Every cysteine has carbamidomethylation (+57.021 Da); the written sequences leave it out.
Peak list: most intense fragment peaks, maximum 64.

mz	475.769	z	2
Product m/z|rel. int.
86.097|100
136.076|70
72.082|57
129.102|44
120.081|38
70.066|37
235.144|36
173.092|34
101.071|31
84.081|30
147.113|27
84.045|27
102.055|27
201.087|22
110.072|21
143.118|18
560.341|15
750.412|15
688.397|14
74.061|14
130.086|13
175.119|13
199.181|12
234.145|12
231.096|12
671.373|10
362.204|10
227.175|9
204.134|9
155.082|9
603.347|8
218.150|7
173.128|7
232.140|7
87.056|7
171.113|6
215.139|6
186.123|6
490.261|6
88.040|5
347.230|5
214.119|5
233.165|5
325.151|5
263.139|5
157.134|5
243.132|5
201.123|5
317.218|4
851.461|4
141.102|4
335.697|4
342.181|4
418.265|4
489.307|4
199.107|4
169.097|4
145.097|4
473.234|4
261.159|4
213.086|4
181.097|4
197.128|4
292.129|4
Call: VYQAAALSK (confidence 99%)
Bonds covered: 8 of 8 | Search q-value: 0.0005 | Measured neutral mass: 949.523 Da | Residues whose order the peaks leave open: none
What each peak is: {"147.113": "y1 +K", "234.145": "y2 +S", "347.230": "y3 +L", "418.265": "y4 +A", "489.307": "y5 +A", "560.341": "y6 +A", "688.397": "y7 +Q", "851.461": "y8 +Y", "263.139": "b2 +VY", "129.102": "y1-18", "130.086": "y1-17", "201.123": "y4-17(2+)", "671.373": "y7-17", "335.697": "y7-18(2+)", "235.144": "a2", "214.119": "AAA internal", "292.129": "YQ internal", "72.082": "Imm-V", "84.045": "Imm-Q-17", "84.081": "Imm-K-17", "86.097": "Imm-L/I", "101.071": "Imm-Q", "136.076": "Imm-Y"}

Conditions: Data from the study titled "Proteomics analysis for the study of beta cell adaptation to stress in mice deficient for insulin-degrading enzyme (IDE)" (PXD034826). This one is from Mus musculus. The sample: strain: NOD; material: pancreatic islets. Enzymatic digestion was performed using trypsin. Spectra from timsTOF. Peaks come from MaxQuant's processed lists, in which most multiply charged fragments are given as 1+.